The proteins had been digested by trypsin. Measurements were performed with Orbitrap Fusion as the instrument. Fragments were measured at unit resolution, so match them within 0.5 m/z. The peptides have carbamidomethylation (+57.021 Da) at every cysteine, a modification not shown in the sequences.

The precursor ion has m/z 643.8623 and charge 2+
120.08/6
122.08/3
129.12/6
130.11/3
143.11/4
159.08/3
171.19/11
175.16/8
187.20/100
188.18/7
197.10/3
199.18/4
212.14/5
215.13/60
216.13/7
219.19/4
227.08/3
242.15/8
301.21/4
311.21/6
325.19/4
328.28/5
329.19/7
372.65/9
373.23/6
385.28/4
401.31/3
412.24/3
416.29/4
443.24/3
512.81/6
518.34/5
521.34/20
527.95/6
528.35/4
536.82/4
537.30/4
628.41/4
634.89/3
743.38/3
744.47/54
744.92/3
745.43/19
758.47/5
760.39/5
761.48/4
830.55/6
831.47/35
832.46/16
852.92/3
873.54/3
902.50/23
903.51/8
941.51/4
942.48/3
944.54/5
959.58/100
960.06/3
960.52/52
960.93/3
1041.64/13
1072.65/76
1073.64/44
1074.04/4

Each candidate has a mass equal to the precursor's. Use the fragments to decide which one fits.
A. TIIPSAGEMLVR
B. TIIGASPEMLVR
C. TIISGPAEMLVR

Candidate B: TIIGASPEMLVR. b and y ion matches: 7 for A, 13 for B and 7 for C.

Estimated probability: 99%
Matched peaks:
* 175.16 = y1
* 187.20 = a2
* 197.10 = b2-H2O
* 215.13 = b2
* 328.28 = b3
* 372.65 = y6(2+)
* 385.28 = b4
* 416.29 = y7(2+)
* 518.34 = y4
* 536.82 = y10(2+)
* 634.89 = precursor-H2O(2+)
* 744.47 = y6
* 831.47 = y7
* 832.46 = y7 iso1
* 902.50 = y8
* 903.51 = y8 iso1
* 941.51 = y9-H2O
* 959.58 = y9
* 1072.65 = y10
* 1073.64 = y10 iso1